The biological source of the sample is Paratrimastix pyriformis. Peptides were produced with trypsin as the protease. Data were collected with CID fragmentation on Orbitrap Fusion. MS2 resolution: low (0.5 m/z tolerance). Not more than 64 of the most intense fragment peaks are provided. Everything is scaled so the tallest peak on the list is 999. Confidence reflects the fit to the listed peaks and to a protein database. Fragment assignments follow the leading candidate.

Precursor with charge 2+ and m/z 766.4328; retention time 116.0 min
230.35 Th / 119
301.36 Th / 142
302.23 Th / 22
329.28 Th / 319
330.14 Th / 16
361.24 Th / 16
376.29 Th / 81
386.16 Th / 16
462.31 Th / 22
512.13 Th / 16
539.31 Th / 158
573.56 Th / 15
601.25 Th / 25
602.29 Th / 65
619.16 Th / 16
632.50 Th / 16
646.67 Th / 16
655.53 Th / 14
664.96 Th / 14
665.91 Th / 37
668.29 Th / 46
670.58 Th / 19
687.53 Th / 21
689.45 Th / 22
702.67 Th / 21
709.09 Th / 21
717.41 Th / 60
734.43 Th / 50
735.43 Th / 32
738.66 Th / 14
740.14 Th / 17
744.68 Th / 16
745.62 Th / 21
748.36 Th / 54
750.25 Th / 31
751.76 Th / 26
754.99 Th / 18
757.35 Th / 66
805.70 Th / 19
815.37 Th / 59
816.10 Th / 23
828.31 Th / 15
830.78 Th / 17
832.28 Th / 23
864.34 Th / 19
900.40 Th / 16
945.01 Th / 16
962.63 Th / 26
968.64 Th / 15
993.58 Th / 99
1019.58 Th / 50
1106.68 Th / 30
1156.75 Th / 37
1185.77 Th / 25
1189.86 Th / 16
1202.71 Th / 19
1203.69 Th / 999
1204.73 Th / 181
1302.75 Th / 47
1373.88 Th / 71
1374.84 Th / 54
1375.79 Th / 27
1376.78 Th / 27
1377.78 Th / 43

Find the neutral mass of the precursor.
1530.851 Da. Working: subtract the proton mass 1.00728 from the m/z, then multiply by 2.

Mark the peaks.
376.29 [y1+ +K(+229.16)]; 539.31 [y2+ +Y]; 668.29 [y3+ +E]; 815.37 [y4+ +F]; 962.63 [y5+ +F]; 1019.58 [y6+ +G]; 1106.68 [y7+ +S]; 1203.69 [y8+ +P]; 602.29 [y8++]; 329.28 [b1+ +(+229.16)-V]; 717.41 [b5+]; 993.58 [b7+ +FE]; 1156.75 [b8+ +Y]; 1185.77 [y8-H2O+]; 301.36 [a1+]; 689.45 [a5+]; 1204.73 [y8+ M+1]

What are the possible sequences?
1. (+229.16)-VPSGFFEYK(+229.16) (confidence 99%)

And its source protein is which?
CBM20 domain-containing protein (PAPYR_6233, A0ABQ8UMY8), residues 48 to 56.

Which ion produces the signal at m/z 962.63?
m/z 962.63 is assigned as y5+, that is, the last 5 residues (FFEYK), charge 1+.

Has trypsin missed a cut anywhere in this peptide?
Missed sites: 0.